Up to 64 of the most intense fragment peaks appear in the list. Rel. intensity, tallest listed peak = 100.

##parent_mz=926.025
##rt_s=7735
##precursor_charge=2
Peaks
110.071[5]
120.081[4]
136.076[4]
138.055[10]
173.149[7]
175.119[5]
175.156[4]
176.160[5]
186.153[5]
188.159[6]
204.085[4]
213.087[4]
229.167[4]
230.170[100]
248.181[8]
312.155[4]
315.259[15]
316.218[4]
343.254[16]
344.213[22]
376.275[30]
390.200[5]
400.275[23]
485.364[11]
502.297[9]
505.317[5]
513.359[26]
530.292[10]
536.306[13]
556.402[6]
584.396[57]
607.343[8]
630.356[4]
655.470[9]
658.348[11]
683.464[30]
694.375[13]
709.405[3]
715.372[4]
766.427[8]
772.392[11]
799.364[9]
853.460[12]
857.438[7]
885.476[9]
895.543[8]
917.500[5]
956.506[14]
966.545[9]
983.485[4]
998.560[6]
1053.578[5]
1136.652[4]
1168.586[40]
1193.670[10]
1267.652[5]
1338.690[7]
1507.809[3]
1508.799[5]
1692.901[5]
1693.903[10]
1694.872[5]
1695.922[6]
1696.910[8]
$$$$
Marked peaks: 376.275 = y1 +K(tmt) | 536.306 = y2 +C(cam) | 607.343 = y3 +A | 694.375 = y4 +S | 857.438 = y5 +Y | 956.506 = y6 +V | 1168.586 = y8 +PD | 1267.652 = y9 +V | 1338.690 = y10 +A | 1508.799 = y12 +GI | 343.254 = b1 +(tmt)-I | 400.275 = b2 +G | 513.359 = b3 +I | 584.396 = b4 +A | 683.464 = b5 +V | 895.543 = b7 +PD | 315.259 = a1 | 485.364 = a3 | 556.402 = a4 | 655.470 = a5 | 213.087 = int PD | 312.155 = int VPD | 136.076 = Y immonium | 230.170 = tag ion
ID: (tmt)-IGIAVPDVYSAC(cam)K(tmt)
Estimated probability: 0.99
Other possibilities: none
Modifications: a TMT 6/10/11-plex tag on the N-terminus, carbamidomethylation on C12 and a TMT 6/10/11-plex tag on K13; Chemical formula: C78[13C]8H141N17[15N]2O23S; Theoretical neutral mass: 1850.0378 Da; Intensity explained: 63%; Protein match: Lactoylglutathione lyase (Glo1, Q9CPU0); Protein's organism: Mus musculus; Measured neutral mass: 1850.035 Da; Termini: one end was not made by the enzyme

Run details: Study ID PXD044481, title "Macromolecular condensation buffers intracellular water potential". Species: Mus musculus. Sample details: material: primary lung fibroblasts; tmt channels: control, hypoosmotic, hyperosmotic, low temperature, high temperature (duplicates) mixed in one run. Enzymatic digestion was performed using trypsin. Instrument: Q Exactive, HCD.